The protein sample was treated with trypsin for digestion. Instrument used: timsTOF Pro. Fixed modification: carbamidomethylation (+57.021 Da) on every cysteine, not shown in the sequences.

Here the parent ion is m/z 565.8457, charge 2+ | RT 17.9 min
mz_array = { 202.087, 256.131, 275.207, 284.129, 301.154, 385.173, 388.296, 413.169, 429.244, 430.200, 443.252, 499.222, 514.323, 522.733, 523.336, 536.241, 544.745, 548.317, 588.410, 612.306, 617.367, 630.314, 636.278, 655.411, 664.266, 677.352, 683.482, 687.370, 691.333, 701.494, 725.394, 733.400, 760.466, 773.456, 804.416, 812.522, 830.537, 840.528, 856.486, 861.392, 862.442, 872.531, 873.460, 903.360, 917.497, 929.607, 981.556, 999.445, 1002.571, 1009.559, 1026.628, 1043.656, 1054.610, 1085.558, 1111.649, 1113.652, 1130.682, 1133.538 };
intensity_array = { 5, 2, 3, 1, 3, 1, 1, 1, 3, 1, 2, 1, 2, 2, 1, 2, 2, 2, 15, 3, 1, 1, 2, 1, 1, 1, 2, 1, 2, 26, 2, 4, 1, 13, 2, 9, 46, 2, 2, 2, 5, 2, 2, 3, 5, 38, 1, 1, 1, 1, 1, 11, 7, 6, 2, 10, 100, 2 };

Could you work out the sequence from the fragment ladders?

At charge 2+, a precursor m/z of 565.8457 gives a neutral mass of 1129.677 Da.

y ions read from the C-terminal end; the starting point is water plus a proton (19.018):
y2 275.207: +256.189 = a mass that would fit K + K
y3 388.296: +113.089 = L/I
y5 588.410: +200.114 = a gap that fits L/I + S, or T + V (order open)
y6 701.494: +113.084 = L/I
y7 830.537: +129.043 = E
y8 929.607: +99.070 = V
y9 1043.656: +114.049 = N
What remains between the final y ion and the whole peptide (MH+)? 87.03 = S

b ions read from the N-terminal end; the starting point is a proton (1.007):
b2 202.087: +201.080 = a gap that fits N + S (order open)
b3 301.154: +99.067 = V
b4 430.200: +129.046 = E
b6 630.314: +200.114 = a gap that fits L/I + S, or T + V (order open)
b8 856.486: +226.172 = a mass that would fit L/I + L/I
(MH+ - H2O) less the final b ion: 256.19 = a mass that would fit K + K

The complement of y 588.410 lies 87.03 from b 630.314: S
The complement of y 388.296 lies 113.08 from b 630.314: L/I

Sequence with mass gaps: SNVELSLL[256.189 Da]. Any L could be I.

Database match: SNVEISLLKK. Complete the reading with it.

KK weighs 256.190, for the gap of 256.189.
The peptide's calculated mass is 1129.671 Da.

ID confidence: 0.99
Annotation:
275.21	y2+
388.30	y3+
588.41	y5+
701.49	y6+
830.54	y7+
929.61	y8+
1043.66	y9+
202.09	b2+
301.15	b3+
430.20	b4+
630.31	b6+
856.49	b8+
683.48	y6-H2O+
812.52	y7-H2O+
1026.63	y9-NH3+
284.13	b3-NH3+
413.17	b4-NH3+
612.31	b6-H2O+
725.39	b7-H2O+
1130.68	p+
443.25	internal EISL